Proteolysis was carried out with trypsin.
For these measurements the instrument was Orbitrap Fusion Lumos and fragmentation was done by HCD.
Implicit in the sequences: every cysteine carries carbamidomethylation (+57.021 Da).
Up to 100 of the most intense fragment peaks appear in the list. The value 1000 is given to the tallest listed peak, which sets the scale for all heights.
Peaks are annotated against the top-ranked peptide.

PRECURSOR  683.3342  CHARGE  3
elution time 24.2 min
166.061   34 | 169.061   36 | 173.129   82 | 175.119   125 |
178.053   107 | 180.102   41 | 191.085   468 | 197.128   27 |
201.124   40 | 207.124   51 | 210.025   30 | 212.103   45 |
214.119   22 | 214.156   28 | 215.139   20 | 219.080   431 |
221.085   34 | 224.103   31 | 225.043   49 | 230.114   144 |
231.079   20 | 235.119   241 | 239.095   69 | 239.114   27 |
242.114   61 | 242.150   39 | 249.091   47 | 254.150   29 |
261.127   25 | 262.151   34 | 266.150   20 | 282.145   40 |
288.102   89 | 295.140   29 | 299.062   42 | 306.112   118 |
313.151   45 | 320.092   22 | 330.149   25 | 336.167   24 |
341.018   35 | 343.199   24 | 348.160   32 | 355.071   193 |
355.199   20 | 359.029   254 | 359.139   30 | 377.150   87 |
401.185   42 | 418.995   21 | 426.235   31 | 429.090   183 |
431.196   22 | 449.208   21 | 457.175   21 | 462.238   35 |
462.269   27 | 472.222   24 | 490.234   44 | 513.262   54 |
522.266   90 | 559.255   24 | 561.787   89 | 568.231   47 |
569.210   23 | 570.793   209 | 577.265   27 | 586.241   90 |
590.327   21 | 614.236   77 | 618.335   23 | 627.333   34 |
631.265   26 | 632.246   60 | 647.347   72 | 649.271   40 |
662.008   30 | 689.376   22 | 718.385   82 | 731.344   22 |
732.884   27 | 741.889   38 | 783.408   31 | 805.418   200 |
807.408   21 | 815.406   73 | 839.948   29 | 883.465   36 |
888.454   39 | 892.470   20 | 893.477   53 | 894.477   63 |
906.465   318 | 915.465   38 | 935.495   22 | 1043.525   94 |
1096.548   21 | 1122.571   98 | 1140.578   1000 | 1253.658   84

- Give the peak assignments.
  175.119 (y1+), 262.151 (y2+), 462.269 (y4+), 590.327 (y5+), 647.347 (y6+), 718.385 (y7+), 805.418 (y8+), 906.465 (y9+), 1043.525 (y10+), 522.266 (y10++), 1140.578 (y11+), 570.793 (y11++), 1253.658 (y12+), 627.333 (y12++), 741.889 (y14++), 815.406 (y15++), 915.465 (y17++), 219.080 (b2+), 306.112 (b3+), 888.454 (y9-H2O+), 513.262 (y10-H2O++), 1122.571 (y11-H2O+), 561.787 (y11-H2O++), 618.335 (y12-H2O++), 732.884 (y14-H2O++), 783.408 (y15-CH4SO++), 883.465 (y17-CH4SO++), 242.114 (b3-CH4SO+), 288.102 (b3-H2O+), 355.199 (b4-CH4SO+), 401.185 (b4-H2O+), 649.271 (b6-H2O+), 731.344 (b7-CH4SO+), 191.085 (a2+), 173.129 (SL-CO internal), 201.124 (SL internal), 207.124 (PH-CO internal), 212.103 (TQ-H2O internal), 214.156 (QI-CO internal), 230.114 (TQ internal), 231.079 (M(ox)T-H2O internal), 235.119 (PH internal), 239.114 (HT internal), 242.150 (QI internal), 249.091 (M(ox)T internal), 261.127 (LM(ox) internal), 330.149 (SLM(ox)-H2O internal), 336.167 (PHT internal), 343.199 (TQI internal), 348.160 (SLM(ox) internal), 359.139 (M(ox)TQ-H2O internal), 377.150 (M(ox)TQ internal), 449.208 (SLM(ox)T internal), 490.234 (LM(ox)TQ internal)

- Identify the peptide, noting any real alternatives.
  M(ox)ASLM(ox)TQIPHTSAGQTVSR - very high, 99%

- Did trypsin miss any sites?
  No, none.

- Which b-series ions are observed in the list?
  b2 and b3.